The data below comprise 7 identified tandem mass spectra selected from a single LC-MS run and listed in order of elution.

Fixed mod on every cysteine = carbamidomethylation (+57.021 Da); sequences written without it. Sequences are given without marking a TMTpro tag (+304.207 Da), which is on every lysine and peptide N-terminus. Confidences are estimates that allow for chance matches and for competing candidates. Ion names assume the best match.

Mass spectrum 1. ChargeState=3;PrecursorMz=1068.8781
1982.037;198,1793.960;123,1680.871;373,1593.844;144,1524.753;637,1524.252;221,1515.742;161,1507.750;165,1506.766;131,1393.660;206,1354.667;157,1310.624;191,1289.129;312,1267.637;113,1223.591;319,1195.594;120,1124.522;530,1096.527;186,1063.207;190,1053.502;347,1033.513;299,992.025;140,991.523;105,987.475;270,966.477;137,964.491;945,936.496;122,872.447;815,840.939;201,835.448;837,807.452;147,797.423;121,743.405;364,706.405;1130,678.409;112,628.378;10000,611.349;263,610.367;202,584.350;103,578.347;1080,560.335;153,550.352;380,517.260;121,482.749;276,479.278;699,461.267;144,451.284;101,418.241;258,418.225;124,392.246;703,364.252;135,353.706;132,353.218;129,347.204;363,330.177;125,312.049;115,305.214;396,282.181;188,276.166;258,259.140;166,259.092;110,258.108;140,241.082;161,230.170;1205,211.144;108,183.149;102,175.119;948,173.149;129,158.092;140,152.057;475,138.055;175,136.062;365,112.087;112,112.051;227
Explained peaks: 112.09 [immonium R-NH3], 158.09 [y1-NH3], 175.12 [y1], 183.15 [int(PL-CO)], 211.14 [int(PL)], 241.08 [int(EE-H2O)], 258.11 [int(QE)], 259.09 [int(EE)], 259.14 [y2-NH3], 276.17 [y2], 282.18 [int(PLA)], 305.21 [intact tag], 330.18 [y3-NH3], 347.20 [y3], 353.22 [int(PLAA)], 364.25 [a1], 392.25 [b1], 418.24 [y4], 451.28 [a2], 461.27 [b2-H2O], 479.28 [b2], 550.35 [a3], 560.34 [b3-H2O], 578.35 [b3], 610.37 [y6-H2O], 611.35 [y6-NH3], 628.38 [y6], 678.41 [a4], 706.41 [b4], 743.41 [y7], 797.42 [y12^2+], 807.45 [a5], 835.45 [b5], 840.94 [y13^2+], 872.45 [y8], 936.50 [a6], 964.49 [b6], 987.48 [y9], 991.52 [y16^2+], 992.03 [y16^2+ M+1], 1063.21 [parent-NH3^3+], 1096.53 [a7], 1124.52 [b7], 1195.59 [a8], 1223.59 [b8], 1289.13 [b18^2+], 1310.62 [b9], 1354.67 [y22-H2O^2+], 1393.66 [b10-H2O], 1524.75 [b11], 1593.84 [y12], 1680.87 [y13], 1793.96 [y14], 1982.04 [y16]
Top candidate: SSVQEECVSTISSSKDEDPLAATR
Match confidence: 99%
Other contenders: none
Elemental formula: C120[13C]14H224N32[15N]4O51S | Calculated mass: 3203.6113 Da | Precursor error: +0.4 ppm | Intensity explained: 84% | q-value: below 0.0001

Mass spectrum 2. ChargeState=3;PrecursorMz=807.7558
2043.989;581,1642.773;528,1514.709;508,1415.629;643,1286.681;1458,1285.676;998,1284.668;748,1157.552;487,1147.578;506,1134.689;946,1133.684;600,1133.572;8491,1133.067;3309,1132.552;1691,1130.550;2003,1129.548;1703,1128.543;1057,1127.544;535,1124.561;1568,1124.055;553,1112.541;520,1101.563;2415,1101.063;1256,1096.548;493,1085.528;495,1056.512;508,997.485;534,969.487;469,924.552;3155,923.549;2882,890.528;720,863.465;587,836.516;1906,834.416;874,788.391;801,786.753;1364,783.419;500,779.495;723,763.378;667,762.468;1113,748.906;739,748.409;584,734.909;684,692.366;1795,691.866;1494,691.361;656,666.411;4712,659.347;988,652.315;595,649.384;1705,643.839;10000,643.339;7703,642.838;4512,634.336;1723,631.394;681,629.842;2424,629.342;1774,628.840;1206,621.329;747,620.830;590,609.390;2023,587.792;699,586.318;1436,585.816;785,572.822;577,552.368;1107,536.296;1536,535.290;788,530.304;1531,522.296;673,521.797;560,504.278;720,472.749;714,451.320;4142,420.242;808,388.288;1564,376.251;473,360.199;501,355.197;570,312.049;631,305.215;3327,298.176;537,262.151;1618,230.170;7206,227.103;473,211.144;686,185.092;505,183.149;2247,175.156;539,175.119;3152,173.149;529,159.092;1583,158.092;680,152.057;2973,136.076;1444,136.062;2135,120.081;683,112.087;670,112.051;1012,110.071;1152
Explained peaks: 112.09 [immonium R-NH3], 158.09 [y1-NH3], 175.12 [y1], 305.22 [intact tag], 360.20 [y4], 472.75 [y9^2+], 530.30 [y6], 536.30 [b3], 587.79 [y11^2+], 649.38 [b4], 652.32 [y12^2+], 659.35 [y7], 762.47 [b5], 788.39 [y8], 890.53 [b6], 1056.51 [y10-NH3], 1157.55 [y11-NH3], 1415.63 [y13-NH3], 1514.71 [y14-NH3], 1642.77 [y15-NH3]
Top candidate: SGSLLQVEETEREEGLGAGR
Match confidence: 90%
Other contenders: none
Elemental formula: C94[13C]7H170N28[15N]2O38 | Calculated mass: 2420.2468 Da | Precursor error: -0.5 ppm | Intensity explained: 14% | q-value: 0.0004

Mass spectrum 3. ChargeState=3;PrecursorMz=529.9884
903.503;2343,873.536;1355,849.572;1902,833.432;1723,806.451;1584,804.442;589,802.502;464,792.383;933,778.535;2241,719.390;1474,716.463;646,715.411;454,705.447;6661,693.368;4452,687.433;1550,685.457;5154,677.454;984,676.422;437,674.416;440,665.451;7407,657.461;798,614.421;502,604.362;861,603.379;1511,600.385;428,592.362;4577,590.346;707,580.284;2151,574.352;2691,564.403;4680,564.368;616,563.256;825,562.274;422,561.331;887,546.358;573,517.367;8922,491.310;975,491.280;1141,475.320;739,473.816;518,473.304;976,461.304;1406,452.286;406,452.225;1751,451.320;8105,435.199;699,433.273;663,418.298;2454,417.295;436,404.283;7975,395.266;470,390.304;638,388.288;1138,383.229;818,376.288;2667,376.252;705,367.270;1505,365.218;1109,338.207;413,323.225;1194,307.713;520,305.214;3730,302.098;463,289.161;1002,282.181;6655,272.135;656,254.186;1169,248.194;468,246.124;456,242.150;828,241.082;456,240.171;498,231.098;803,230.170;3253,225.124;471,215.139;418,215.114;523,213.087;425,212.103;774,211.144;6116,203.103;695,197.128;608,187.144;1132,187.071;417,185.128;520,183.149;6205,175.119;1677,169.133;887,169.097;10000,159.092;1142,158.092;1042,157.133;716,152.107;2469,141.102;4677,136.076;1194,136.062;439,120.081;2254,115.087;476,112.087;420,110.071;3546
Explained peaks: 112.09 [immonium R-NH3], 136.08 [immonium Y], 158.09 [y1-NH3], 175.12 [y1], 215.11 [y2-NH3], 272.14 [y3-NH3], 282.18 [int(LPA)], 289.16 [y3], 305.21 [intact tag], 376.29 [a1], 395.27 [int(APIL)], 404.28 [b1], 435.20 [y4-NH3], 452.23 [y4], 452.29 [int(PILQ)], 517.37 [b2], 563.26 [y5-NH3], 580.28 [y5], 614.42 [b3], 657.46 [a4], 685.46 [b4], 693.37 [y6], 806.45 [y7], 903.50 [y8]
Top candidate: VLPAPILQYGGR
Match confidence: 99%
Other contenders: none
Elemental formula: C68[13C]7H123N17[15N]2O18 | Calculated mass: 1586.9469 Da | Precursor error: -2.2 ppm | Intensity explained: 31% | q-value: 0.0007

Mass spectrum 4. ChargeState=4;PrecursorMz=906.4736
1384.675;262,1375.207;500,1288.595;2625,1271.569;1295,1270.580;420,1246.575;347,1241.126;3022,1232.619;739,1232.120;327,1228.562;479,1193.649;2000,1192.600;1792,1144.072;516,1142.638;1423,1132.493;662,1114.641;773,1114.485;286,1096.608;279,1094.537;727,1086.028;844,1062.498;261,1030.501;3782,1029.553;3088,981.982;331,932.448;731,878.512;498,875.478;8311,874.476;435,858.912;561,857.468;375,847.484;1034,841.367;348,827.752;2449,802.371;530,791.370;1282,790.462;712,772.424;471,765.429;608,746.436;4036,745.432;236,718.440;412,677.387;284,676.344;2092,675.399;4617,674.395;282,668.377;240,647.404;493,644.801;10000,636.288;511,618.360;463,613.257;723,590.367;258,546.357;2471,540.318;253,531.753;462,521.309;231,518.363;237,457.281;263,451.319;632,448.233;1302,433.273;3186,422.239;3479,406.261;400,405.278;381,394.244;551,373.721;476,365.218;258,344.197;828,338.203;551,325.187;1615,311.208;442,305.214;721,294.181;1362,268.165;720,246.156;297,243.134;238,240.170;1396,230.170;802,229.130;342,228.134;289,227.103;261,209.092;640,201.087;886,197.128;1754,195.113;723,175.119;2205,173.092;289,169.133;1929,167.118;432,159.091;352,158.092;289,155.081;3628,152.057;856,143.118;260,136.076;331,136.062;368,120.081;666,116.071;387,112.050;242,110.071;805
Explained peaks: 120.08 [immonium F], 155.08 [int(PG)], 158.09 [y1-NH3], 167.12 [int(PP-CO)], 169.13 [int(PV-CO)], 173.09 [int(EA-CO)], 175.12 [y1], 195.11 [int(PP)], 197.13 [int(PV)], 201.09 [int(EA)], 209.09 [int(EP-H2O)], 227.10 [int(EP)], 228.13 [int(VQ)], 229.13 [y2-NH3], 243.13 [int(LE)], 246.16 [y2], 268.17 [int(PGL)], 294.18 [int(PPV)], 305.21 [intact tag], 325.19 [int(PVQ)], 344.20 [int(PVF)], 365.22 [int(PGLP)], 405.28 [a1], 422.24 [int(PPVQ)], 433.27 [b1], 448.23 [y4], 457.28 [int(PVFI)], 518.36 [a2], 521.31 [int(PVQPV)], 531.75 [y9^2+], 546.36 [b2], 613.26 [int(PERDD)], 618.36 [int(PPVQPV)], 636.29 [y11-NH3^2+], 644.80 [y11^2+], 647.40 [a3], 668.38 [int(PVQPVF)], 675.40 [b3], 676.34 [y6], 718.44 [a4], 746.44 [b4], 791.37 [y7], 802.37 [y14^2+], 827.75 [y22^3+], 847.48 [a5], 857.47 [b5-H2O], 858.91 [y15^2+], 875.48 [b5], 932.45 [y16^2+], 981.98 [y17^2+], 1029.55 [b7], 1030.50 [y18^2+], 1062.50 [y9], 1086.03 [y19-NH3^2+], 1094.54 [y19^2+], 1114.64 [a8], 1142.64 [b8], 1144.07 [y20^2+], 1192.60 [y21^2+], 1232.12 [y22-H2O^2+], 1232.62 [y22-NH3^2+], 1241.13 [y22^2+], 1270.58 [y11-H2O], 1271.57 [y11-NH3], 1288.60 [y11]
Top candidate: QLEAEPGLPPVQPVFITVDPERDDVEAMAR
Match confidence: 99%
Other contenders: none
Elemental formula: C154[13C]7H257N39[15N]2O51S | Calculated mass: 3621.8673 Da | Precursor error: -0.6 ppm | Intensity explained: 84% | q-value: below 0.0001

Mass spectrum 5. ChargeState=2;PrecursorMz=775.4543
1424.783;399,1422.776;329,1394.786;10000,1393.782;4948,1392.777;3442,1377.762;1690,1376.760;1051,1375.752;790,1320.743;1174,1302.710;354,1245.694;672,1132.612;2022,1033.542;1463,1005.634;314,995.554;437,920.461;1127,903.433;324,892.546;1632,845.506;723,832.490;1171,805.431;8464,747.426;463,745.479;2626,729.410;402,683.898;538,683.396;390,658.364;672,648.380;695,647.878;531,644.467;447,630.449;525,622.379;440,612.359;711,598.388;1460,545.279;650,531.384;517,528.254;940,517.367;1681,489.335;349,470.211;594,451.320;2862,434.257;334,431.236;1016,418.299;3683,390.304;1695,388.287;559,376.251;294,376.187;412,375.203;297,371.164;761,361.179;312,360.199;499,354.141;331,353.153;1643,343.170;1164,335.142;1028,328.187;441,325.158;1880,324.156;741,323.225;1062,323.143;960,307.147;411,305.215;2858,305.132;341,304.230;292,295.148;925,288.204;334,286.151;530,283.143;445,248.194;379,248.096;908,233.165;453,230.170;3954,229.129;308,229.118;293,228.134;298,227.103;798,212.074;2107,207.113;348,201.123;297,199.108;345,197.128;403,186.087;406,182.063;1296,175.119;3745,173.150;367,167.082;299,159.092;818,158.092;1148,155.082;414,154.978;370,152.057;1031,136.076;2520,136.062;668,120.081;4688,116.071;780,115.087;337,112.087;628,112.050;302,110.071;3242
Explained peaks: 112.09 [immonium R-NH3], 120.08 [immonium F], 158.09 [y1-NH3], 175.12 [y1], 186.09 [int(AGG)], 229.13 [y2-NH3], 286.15 [y3-NH3], 305.22 [intact tag], 328.19 [int(VLD)], 343.17 [y4-NH3], 360.20 [y4], 375.20 [int(FIN)], 376.19 [int(LDF)], 390.30 [a1], 418.30 [b1], 431.24 [y5], 517.37 [b2], 528.25 [y6-NH3], 545.28 [y6], 630.45 [b3], 658.36 [y7], 745.48 [b4], 805.43 [y8], 892.55 [b5], 903.43 [y9-NH3], 920.46 [y9], 1005.63 [b6], 1033.54 [y10], 1132.61 [y11]
Top candidate: LVLDFINAGGAR
Match confidence: 99%
Other contenders: none
Elemental formula: C64[13C]7H117N17[15N]2O19 | Calculated mass: 1548.8949 Da | Precursor error: -0.5 ppm | Intensity explained: 39% | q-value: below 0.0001

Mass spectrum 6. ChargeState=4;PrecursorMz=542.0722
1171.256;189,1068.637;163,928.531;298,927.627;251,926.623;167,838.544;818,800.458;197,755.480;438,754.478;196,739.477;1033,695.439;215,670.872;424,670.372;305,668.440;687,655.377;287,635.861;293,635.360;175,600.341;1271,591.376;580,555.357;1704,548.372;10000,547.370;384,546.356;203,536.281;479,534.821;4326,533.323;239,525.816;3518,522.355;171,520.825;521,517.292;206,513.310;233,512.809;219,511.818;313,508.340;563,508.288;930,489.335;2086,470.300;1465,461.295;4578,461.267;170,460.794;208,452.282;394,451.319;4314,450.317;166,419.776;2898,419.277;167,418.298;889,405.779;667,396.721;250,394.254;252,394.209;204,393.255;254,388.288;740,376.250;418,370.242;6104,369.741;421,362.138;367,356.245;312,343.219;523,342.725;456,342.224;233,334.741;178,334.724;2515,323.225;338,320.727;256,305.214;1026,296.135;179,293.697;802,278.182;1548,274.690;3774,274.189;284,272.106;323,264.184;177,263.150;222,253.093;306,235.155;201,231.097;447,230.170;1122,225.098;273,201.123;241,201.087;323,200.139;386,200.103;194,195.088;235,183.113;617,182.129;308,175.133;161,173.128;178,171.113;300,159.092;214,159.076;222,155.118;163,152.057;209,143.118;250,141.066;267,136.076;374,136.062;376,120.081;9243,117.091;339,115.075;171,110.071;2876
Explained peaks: 110.07 [immonium H], 120.08 [immonium F], 141.07 [int(AS-H2O)], 143.12 [int(AV-CO)], 159.08 [int(AS)], 171.11 [int(AV)], 173.13 [int(VT-CO)], 183.11 [int(VT-H2O)], 201.12 [int(VT)], 231.10 [int(TE)], 274.69 [y2^2+], 278.18 [b2^2+], 305.21 [intact tag], 334.72 [b3^2+], 362.14 [int(TEM)], 370.24 [b4^2+], 418.30 [b1], 419.78 [b5^2+], 451.32 [y1], 461.30 [b6-H2O^2+], 470.30 [b6^2+], 525.82 [b7-H2O^2+], 534.82 [b7^2+], 548.37 [y2], 555.36 [b2], 600.34 [b8^2+], 635.86 [b9^2+], 668.44 [b3], 670.37 [b10-H2O^2+], 670.87 [b10-H2O^2+ M+1], 695.44 [y3], 739.48 [b4], 838.54 [b5], 1068.64 [b7]
Top candidate: IHLAVTEMASLFPK
Match confidence: 99%
Other contenders: none
Elemental formula: C88[13C]14H167N19[15N]4O25S | Calculated mass: 2164.2575 Da | Precursor error: +1.0 ppm | Intensity explained: 75% | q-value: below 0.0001

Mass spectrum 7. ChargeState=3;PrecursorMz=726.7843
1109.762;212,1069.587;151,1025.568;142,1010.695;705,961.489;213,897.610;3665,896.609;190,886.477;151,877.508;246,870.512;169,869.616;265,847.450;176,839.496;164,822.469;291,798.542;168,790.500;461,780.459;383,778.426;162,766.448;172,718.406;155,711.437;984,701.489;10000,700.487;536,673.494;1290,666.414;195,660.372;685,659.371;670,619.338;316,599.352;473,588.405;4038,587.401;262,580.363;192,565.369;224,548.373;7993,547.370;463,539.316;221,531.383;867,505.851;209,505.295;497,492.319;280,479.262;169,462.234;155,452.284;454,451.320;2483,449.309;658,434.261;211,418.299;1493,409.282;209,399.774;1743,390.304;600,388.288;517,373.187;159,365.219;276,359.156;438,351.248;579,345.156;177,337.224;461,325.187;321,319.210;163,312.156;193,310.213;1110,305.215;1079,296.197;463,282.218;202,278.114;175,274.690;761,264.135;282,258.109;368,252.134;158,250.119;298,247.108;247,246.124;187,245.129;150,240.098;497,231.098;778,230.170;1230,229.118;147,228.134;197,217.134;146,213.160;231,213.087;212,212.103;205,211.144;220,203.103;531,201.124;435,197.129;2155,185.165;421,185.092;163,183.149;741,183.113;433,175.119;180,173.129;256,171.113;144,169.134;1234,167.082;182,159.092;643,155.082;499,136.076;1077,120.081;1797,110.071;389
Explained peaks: 136.08 [immonium Y], 169.13 [int(PV-CO)], 171.11 [int(LG)], 173.13 [int(VT-CO)], 183.11 [int(VT-H2O)], 183.15 [int(IP-CO)], 185.17 [int(VI-CO)], 197.13 [int(PV)], 201.12 [int(VT)], 203.10 [int(TE-CO)], 211.14 [int(IP)], 213.09 [int(TE-H2O)], 213.16 [int(VI)], 231.10 [int(TE)], 240.10 [int(EQ-H2O)], 258.11 [int(EQ)], 274.69 [y2^2+], 305.22 [intact tag], 310.21 [int(IPV)], 359.16 [int(TEQ)], 390.30 [a1], 409.28 [int(PVIV)], 418.30 [b1], 451.32 [y1], 531.38 [b2], 548.37 [y2], 588.41 [b3], 673.49 [a4], 701.49 [b4], 711.44 [y3], 798.54 [b5], 822.47 [y4-NH3], 839.50 [y4], 869.62 [a6], 897.61 [b6], 1010.70 [b7], 1069.59 [y6], 1109.76 [b8]
Top candidate: ILGIPVIVTEQYPK
Match confidence: 99%
Other contenders: none
Elemental formula: C91[13C]14H174N18[15N]4O26 | Calculated mass: 2177.3321 Da | Precursor error: -0.5 ppm | Intensity explained: 69% | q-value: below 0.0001

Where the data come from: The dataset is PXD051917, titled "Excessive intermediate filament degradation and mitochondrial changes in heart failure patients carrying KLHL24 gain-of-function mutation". Origin (species): Homo sapiens. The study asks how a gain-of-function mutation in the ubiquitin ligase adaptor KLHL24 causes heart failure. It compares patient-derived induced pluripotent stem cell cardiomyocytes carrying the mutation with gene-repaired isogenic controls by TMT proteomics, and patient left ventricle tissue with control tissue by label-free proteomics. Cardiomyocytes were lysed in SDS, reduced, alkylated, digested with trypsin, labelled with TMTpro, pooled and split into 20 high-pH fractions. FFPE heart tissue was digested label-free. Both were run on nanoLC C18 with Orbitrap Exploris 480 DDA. For digestion, trypsin was used. MS instrument: Orbitrap Exploris 480 | fragmentation: HCD.